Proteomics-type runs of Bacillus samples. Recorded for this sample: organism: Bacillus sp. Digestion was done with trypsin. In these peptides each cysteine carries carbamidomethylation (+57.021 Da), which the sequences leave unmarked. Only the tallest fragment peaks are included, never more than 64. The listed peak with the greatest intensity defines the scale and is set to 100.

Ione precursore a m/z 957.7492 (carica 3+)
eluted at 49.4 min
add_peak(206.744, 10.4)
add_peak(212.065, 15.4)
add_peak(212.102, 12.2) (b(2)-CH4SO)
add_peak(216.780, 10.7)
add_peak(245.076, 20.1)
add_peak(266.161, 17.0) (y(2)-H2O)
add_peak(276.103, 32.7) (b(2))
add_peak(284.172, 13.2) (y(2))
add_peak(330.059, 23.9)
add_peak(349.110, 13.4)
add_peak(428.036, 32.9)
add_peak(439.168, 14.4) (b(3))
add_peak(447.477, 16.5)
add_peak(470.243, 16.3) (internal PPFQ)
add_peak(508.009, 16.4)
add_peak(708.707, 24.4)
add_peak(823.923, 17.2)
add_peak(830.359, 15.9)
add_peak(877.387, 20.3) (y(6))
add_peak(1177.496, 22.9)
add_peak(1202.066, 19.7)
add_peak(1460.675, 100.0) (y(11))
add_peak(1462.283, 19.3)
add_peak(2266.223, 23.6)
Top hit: M(+15.99)QYEVTQNNGTEPPFQNEYWDHK
Certainty: 0.60
Observed mass: 2870.226 Da